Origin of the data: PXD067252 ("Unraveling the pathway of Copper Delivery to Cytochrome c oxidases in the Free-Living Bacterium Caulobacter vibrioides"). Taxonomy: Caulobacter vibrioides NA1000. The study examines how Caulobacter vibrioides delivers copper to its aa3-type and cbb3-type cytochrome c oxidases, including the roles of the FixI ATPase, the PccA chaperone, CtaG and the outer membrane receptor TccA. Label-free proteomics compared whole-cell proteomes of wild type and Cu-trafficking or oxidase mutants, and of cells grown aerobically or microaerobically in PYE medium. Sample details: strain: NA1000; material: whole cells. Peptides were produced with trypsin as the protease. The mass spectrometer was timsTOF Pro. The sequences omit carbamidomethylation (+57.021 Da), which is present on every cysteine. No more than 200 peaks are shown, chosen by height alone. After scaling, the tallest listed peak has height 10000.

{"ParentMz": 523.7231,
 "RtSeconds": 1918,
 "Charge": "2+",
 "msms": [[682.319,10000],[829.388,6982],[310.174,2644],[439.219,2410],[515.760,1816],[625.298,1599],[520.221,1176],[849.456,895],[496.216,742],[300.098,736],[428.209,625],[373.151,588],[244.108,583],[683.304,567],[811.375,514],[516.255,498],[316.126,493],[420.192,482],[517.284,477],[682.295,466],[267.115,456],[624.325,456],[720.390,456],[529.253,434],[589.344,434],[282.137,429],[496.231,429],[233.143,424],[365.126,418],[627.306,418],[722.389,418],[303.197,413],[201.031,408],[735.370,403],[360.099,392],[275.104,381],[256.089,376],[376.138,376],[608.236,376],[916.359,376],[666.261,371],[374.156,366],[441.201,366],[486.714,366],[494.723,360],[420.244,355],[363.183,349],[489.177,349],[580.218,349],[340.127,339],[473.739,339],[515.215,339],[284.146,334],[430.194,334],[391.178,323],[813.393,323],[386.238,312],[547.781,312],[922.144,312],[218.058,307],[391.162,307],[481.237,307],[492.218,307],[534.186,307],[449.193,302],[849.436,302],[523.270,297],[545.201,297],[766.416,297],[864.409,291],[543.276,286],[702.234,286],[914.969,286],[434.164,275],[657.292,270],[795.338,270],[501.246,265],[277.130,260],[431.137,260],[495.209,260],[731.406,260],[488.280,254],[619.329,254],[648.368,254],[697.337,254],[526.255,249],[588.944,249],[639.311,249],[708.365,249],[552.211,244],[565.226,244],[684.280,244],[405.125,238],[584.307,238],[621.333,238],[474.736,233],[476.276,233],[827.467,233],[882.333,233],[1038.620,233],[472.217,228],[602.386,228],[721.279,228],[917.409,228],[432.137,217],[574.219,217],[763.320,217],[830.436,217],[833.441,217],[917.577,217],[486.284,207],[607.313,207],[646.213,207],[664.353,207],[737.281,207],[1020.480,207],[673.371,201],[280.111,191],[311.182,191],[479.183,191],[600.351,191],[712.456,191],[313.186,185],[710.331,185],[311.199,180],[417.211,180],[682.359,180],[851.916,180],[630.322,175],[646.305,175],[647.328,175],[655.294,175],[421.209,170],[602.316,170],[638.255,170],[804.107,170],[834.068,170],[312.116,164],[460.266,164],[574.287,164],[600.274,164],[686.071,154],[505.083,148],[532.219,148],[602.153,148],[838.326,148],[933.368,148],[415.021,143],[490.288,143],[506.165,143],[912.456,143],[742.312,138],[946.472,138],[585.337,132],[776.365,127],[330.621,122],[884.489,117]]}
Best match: GCFGWEYK (firm)
Error: -1.1 ppm; Intensity explained: 42%; Cleavages seen: 6 of 7; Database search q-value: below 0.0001; Source protein: site-specific DNA-methyltransferase (adenine-specific) (CCNA_00869, A0A0H3C6H9); Protein positions: 69-76; Protein's organism: Caulobacter vibrioides; Order taken from the database: Y7-K8
Marked peaks: 310.174 = y2+ | 439.219 = y3+ | 625.298 = y4+ | 682.319 = y5+ | 829.388 = y6+ | 495.209 = y7++ | 218.058 = b2+ | 365.126 = b3+ | 608.236 = b5+ | 737.281 = b6+ | 421.209 = y3-H2O+ | 811.375 = y6-H2O+ | 882.333 = b7-H2O+ | 515.215 = precursor-NH3++ | 244.108 = int. GW | 373.151 = int. GWE | 391.178 = int. FGW | 520.221 = int. FGWE